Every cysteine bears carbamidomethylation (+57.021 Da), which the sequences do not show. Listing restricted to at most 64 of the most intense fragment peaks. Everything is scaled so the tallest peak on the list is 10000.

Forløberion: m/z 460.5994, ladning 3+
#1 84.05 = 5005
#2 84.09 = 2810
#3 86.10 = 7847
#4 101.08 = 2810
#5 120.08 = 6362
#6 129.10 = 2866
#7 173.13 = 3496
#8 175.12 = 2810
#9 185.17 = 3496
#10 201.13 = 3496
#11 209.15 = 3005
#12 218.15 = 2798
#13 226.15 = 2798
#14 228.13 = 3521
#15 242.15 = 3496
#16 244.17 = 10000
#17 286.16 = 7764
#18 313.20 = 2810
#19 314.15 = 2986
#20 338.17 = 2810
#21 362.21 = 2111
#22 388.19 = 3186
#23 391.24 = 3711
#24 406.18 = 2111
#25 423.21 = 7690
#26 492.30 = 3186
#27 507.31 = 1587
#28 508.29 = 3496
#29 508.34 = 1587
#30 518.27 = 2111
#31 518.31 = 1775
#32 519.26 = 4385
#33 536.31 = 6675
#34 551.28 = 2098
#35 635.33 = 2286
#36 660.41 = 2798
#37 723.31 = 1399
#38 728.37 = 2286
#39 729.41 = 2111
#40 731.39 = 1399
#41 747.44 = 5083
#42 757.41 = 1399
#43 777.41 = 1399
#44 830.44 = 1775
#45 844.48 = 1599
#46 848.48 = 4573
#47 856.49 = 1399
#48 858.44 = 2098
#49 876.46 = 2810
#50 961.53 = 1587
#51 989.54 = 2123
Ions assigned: imm(F) (120.08); y1-H2O (129.10); y2-H2O (226.15); y2 (244.17); b2 (286.16); y3 (391.24); b3-NH3 (406.18); b3 (423.21); b4-H2O (518.27); b4-NH3 (519.26); y6 (660.41); y7-H2O (729.41); y7 (747.44); b7 (777.41); y8 (844.48); a8 (848.48); b8-H2O (858.44); b8 (876.46); b9 (989.54)
Likeliest peptide: ERHLPSGVIFPK
Assignment confidence: 99%
Mass error: +3.1 ppm
Cleavages seen: 9 of 11
Precursor neutral mass: 1378.776 Da
Residues whose order the peaks leave open: E1-R2, P11-K12

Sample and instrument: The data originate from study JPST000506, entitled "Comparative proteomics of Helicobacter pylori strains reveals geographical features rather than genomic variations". The digestion used trypsin.